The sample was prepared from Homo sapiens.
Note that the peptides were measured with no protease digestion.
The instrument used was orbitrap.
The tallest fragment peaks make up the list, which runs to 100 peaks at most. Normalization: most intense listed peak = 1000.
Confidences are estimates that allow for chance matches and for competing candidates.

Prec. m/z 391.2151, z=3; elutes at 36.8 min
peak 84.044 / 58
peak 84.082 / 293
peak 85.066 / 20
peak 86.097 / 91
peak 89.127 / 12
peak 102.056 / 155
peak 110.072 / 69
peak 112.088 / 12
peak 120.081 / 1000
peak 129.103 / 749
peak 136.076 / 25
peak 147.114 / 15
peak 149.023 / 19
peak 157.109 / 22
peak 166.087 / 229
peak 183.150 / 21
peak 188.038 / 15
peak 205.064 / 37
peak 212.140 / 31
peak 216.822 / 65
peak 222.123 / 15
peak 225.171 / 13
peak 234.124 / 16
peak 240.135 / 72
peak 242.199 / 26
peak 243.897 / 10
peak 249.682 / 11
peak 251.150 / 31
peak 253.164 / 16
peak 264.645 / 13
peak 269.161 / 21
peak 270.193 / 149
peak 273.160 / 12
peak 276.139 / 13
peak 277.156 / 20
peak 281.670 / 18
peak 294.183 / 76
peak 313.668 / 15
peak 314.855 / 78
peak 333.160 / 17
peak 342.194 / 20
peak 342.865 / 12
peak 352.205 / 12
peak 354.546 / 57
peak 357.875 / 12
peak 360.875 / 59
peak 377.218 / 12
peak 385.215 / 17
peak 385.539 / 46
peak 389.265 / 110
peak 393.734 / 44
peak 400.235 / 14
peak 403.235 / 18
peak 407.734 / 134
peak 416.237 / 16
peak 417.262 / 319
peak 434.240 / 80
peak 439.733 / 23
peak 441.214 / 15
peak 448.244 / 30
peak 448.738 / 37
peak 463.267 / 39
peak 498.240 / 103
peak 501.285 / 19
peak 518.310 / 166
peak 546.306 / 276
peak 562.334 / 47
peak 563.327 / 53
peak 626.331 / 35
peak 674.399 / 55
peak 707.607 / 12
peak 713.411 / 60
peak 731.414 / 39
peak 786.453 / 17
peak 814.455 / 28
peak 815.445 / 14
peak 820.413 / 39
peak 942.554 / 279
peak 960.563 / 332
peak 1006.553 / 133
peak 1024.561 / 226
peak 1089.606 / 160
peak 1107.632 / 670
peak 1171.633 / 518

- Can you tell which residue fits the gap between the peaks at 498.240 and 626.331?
  Delta = 128.091; match: lysine (K) (residue mass 128.095).

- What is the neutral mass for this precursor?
  Subtract 1.00728 from the m/z and multiply the result by 3: 1170.623 Da.

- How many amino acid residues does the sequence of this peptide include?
  9 residues long.

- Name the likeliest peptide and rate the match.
  RLFEKGM[+15.9949]KF (0.99)

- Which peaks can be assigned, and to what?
  y1 166.09; y2 294.18; y3 441.21; y4 498.24; y5 626.33; y5++ 313.67; b2 270.19; b3 417.26; b4 546.31; b5 674.40; b6 731.41; b7++ 439.73; b8 1006.55; y2-NH3 277.16; y3-CH4SO 377.22; y4-CH4SO 434.24; y5-CH4SO 562.33; y5-CH4SO++ 281.67; b2-NH3 253.16; b3-NH3 400.24; b6-H2O 713.41; b7-CH4SO 814.46; b8-CH4SO 942.55; a2 242.20; a3 389.27; a4 518.31; parent-H2O+++ 385.22; parent-NH3+++ 385.54; parent 1171.63; int KGM[+15.9949] 333.16; imm. E-H2O 84.04; imm. K-NH3 84.08; imm. L/I 86.10; imm. E 102.06; imm. R-NH3 112.09; imm. F 120.08

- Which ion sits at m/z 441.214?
  Ion y3 is the peak at m/z 441.214: the last 3 residues (MKF), charge 1+.

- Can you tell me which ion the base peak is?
  The ion imm. F gives the peak at m/z 120.081; it corresponds to the immonium ion of phenylalanine.

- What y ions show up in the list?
  y1, y2, y3, y4 and y5.